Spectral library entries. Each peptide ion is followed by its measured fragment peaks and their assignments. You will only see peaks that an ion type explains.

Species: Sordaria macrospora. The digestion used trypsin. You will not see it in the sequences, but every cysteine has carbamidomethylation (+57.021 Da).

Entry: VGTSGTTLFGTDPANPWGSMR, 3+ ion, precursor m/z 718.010
159.09, 2 <immonium W>
169.10, 5 <internal PA>
175.12, 3 <y1>
191.08, 7 <internal SM-CO>
219.08, 6 <internal SM>
283.14, 16 <internal PAN>
327.17, 2 <b4-H2O>
393.19, 2 <y3>
421.17, 5 <internal FGTD>
424.20, 3 <y7²⁺>
450.21, 18 <y4>
485.23, 2 <b6-H2O>
508.24, 5 <y9²⁺>
586.28, 3 <b7-H2O>
636.29, 15 <y5>
699.37, 8 <b8-H2O>
716.32, 3 <y6-NH3>
733.34, 100 <y6>
830.36, 2 <y7-NH3>
846.43, 5 <b9-H2O>
847.39, 31 <y7>
864.44, 3 <b9>
918.42, 8 <y8>
998.45, 3 <y19²⁺>
1004.50, 2 <b11-H2O>
1015.48, 31 <y9>
1119.53, 5 <b12-H2O>
1130.50, 3 <y10>
1137.54, 11 <b12>
1288.57, 5 <y12>
Assignment confidence: very strong, 99%

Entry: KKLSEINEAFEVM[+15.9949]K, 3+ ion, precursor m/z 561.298
120.08, 59 <immonium F>
129.10, 100 <b2²⁺>
130.09, 28 <y1-NH3>
147.11, 32 <y1>
230.15, 11 <y2-CH4SO>
277.12, 10 <y2-NH3>
294.15, 37 <y2>
393.22, 34 <y3>
522.26, 17 <y4>
586.35, 22 <b5>
605.33, 62 <y5-CH4SO>
669.32, 72 <y5>
676.36, 46 <y6-CH4SO>
699.43, 18 <b6>
723.33, 20 <y6-NH3>
740.36, 48 <y6>
813.48, 18 <b7>
983.46, 17 <y8>
Assignment confidence: very strong, 99%